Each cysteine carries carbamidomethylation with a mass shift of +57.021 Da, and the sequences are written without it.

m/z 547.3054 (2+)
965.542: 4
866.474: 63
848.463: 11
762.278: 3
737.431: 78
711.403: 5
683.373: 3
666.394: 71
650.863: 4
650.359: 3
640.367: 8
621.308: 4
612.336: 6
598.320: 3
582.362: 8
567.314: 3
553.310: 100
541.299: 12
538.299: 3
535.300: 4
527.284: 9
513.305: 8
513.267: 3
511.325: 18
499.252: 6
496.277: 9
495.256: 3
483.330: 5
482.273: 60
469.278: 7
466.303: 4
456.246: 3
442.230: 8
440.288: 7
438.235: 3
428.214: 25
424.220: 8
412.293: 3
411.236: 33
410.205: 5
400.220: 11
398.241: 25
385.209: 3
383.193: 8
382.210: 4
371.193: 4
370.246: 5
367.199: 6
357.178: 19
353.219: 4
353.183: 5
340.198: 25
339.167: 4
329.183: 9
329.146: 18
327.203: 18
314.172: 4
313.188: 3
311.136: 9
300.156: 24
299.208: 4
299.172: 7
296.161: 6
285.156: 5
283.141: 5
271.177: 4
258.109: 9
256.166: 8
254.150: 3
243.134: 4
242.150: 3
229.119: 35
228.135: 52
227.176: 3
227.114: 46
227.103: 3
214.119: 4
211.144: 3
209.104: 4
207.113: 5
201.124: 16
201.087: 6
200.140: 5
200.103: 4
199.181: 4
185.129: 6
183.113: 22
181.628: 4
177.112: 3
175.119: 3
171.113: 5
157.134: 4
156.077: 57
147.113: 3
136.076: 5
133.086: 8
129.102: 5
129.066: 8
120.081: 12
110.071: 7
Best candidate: QEGLLSRYK - high
PTMs: none; Chemical formula: C48H80N14O15; Calculated monoisotopic mass: 1092.5928 Da; Precursor mass error: +3.2 ppm; Bond coverage: 5 of 8; Neutral mass: 1092.596 Da; Order not shown by the fragments: G3-L4, S6-Y8
Annotated peaks: 129.102 y1-H2O, 136.076 imm(Y), 147.113 y1, 258.109 b2, 400.220 a4, 410.205 b4-H2O, 428.214 b4, 513.305 a5, 535.300 y4-H2O, 538.299 prec-H2O(2+), 541.299 b5, 553.310 y4, 666.394 y5, 965.542 y8

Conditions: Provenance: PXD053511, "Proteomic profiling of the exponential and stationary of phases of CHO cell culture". The biological source of the sample is Cricetulus griseus. The sample: strain: CHO-K1GS (non-antibody producing); material: cell pellet; medium: CD FortiCHO with 4 mM L-glutamine; treatment: cycloheximide before harvest; dose: 100 µg/ml for 5 min; time: 96 h (exponential phase). The proteins had been digested by trypsin. Instrument used: Orbitrap Eclipse. Fragmentation used: HCD.